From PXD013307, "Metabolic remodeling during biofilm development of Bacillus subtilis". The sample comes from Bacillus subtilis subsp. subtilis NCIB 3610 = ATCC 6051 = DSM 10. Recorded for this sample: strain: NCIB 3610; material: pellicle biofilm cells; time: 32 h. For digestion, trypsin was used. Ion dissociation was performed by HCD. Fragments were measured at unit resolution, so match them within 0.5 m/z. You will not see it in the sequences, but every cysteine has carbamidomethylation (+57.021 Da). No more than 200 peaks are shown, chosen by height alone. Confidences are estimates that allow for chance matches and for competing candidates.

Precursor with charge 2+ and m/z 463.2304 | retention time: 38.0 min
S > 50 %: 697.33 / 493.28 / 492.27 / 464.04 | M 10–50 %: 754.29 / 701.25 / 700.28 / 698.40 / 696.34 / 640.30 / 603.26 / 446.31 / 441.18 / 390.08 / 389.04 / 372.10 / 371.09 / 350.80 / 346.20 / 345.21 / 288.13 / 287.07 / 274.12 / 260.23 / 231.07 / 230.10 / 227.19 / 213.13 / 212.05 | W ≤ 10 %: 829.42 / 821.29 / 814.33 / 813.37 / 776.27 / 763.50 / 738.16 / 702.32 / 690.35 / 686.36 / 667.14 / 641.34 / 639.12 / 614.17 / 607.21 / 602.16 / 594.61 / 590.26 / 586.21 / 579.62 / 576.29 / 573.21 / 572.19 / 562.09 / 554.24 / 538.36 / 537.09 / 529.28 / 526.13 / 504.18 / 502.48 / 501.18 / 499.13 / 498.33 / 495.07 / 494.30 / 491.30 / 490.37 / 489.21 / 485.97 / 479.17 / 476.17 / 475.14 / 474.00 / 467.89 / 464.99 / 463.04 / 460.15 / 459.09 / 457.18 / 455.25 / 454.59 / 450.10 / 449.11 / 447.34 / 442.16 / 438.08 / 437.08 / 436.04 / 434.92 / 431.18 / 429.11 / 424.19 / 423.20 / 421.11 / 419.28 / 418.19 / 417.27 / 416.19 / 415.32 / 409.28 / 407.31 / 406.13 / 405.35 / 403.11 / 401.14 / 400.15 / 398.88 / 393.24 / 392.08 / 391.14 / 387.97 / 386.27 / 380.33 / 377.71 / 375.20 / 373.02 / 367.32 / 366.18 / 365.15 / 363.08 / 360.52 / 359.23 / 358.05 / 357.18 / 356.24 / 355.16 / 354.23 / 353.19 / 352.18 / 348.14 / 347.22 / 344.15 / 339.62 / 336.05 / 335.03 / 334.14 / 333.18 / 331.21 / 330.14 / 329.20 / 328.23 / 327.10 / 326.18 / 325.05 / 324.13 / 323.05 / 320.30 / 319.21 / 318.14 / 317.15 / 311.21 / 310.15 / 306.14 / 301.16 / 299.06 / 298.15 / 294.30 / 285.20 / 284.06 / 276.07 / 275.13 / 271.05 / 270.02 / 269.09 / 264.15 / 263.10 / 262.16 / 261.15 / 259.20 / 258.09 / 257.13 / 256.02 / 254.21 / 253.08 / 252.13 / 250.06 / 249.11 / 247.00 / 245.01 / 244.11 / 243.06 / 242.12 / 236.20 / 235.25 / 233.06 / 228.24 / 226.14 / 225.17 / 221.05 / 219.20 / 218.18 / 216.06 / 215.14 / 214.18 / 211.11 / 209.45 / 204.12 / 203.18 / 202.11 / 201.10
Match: DNGFFAVR
Match confidence: almost certain, 99%
Mass error: +1.0 ppm | Explained intensity: 15% | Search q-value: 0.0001 | Protein: Teichoic acids export ATP-binding protein TagH (tagH, P42954) | Organism: Bacillus subtilis | Precursor neutral mass: 924.446 Da
Annotation: 274.12 -> y2, 345.21 -> y3, 492.27 -> y4, 696.34 -> y6, 230.10 -> b2, 287.07 -> b3, 212.05 -> b2-H2O, 213.13 -> b2-NH3, 269.09 -> b3-H2O